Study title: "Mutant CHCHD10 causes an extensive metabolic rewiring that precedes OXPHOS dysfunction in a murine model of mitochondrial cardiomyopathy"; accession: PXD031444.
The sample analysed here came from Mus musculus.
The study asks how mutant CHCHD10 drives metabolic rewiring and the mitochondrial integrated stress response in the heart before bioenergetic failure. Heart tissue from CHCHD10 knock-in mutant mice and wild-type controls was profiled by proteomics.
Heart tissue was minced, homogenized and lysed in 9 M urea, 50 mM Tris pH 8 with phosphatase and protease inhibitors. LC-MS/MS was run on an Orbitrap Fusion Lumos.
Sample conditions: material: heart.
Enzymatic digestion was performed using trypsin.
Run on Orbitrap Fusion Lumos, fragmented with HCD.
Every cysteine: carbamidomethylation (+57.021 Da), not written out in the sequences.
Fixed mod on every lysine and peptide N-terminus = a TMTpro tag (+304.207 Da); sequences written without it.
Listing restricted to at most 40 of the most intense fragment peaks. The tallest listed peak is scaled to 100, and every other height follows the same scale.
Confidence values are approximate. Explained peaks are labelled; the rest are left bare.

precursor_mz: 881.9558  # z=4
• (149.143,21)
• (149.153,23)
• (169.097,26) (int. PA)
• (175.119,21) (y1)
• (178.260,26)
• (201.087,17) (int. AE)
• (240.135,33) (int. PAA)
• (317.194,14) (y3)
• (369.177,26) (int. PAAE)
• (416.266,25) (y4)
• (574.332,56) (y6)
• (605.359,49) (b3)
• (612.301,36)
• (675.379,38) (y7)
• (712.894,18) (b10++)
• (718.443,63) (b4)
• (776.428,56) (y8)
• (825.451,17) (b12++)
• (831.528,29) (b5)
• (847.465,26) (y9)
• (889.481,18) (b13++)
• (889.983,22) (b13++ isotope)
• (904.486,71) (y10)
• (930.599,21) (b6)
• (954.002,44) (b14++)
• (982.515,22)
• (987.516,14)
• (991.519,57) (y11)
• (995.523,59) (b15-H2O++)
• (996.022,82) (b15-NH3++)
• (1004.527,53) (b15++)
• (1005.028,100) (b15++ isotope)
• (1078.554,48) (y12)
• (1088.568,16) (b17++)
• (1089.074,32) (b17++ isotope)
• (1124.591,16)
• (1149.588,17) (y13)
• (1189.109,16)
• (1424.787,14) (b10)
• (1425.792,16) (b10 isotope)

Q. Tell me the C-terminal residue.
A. R, arginine.

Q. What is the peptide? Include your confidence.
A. TAQIIVNNEHPQQETPAAEASSGATTGTVAAR
Assignment confidence: very high

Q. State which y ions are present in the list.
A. y1, y3, y4, y6, y7, y8, y9, y10, y11, y12 and y13.

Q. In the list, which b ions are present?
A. b3, b4, b5, b6, b10, b12, b13, b14, b15 and b17.

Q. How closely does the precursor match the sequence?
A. Calc. m/z 881.9530, error +3.2 ppm.

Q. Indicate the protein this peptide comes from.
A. EGF-containing fibulin-like extracellular matrix protein 1 (Efemp1, Q8BPB5), residues 74 to 105.